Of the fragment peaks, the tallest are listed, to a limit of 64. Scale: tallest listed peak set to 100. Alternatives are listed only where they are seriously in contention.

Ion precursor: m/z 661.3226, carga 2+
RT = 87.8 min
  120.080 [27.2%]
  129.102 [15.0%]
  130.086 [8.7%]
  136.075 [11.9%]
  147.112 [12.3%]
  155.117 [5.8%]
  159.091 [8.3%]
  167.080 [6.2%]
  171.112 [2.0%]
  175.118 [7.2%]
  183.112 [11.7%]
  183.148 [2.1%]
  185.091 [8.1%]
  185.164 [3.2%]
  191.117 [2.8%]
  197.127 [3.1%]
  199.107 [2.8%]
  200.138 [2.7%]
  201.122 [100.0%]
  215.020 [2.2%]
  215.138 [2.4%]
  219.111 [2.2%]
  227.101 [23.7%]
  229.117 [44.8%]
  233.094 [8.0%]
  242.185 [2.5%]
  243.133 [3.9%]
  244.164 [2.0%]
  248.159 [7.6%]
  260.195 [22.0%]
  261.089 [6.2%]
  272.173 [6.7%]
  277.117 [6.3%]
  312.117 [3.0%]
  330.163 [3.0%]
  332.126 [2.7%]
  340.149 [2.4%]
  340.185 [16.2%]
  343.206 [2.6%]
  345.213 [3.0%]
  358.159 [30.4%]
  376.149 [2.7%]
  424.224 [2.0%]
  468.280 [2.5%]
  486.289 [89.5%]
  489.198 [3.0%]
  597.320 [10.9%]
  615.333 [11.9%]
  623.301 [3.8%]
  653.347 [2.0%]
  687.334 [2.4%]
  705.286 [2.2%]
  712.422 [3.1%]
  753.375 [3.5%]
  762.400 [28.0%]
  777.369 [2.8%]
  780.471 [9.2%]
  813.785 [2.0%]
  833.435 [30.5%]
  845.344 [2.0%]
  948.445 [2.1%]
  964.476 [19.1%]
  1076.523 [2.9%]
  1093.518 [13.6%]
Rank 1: N[Deamidated]LEMAFEPEIK [near certain]
Modifications: deamidation on N1
Calculated mass: 1320.6272 Da
Cleavages seen: 8 of 10
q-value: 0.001
Protein match: Dolichyl-diphosphooligosaccharide--protein glycosyltransferase subunit SWP1 (SWP1, Q02795)
Species: Saccharomyces cerevisiae
Observed mass: 1320.631 Da
Fragment ions: 147.112 [y1]; 260.195 [y2]; 486.289 [y4]; 615.333 [y5]; 762.400 [y6]; 833.435 [y7]; 964.476 [y8]; 1093.518 [y9]; 229.117 [b2]; 358.159 [b3]; 489.198 [b4]; 129.102 [y1-H2O]; 130.086 [y1-NH3]; 242.185 [y2-H2O]; 468.280 [y4-H2O]; 597.320 [y5-H2O]; 340.149 [b3-H2O]; 201.122 [a2]; 330.163 [a3]; 191.117 [internal AF-CO]; 199.107 [internal EP-CO]; 215.138 [internal LE-CO]; 219.111 [internal AF]; 227.101 [internal EP]; 233.094 [internal EM-CO]; 243.133 [internal LE]; 261.089 [internal EM]; 277.117 [internal FE]; 332.126 [internal EMA]; 340.185 [internal PEI]; 120.080 [Imm-F]

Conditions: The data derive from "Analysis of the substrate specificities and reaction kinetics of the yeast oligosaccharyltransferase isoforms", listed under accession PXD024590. The sample derives from Saccharomyces cerevisiae. Sample details: strain: BY4742 derivative; material: purified oligosaccharyltransferase complex; genotype: OST3 complex only (ost6 deletion, OST3 overexpression, OST4-1D4 tag); extract: tryptic peptides, EndoH deglycosylated. Protease for the digest: trypsin. MS instrument: Q Exactive | fragmentation: HCD.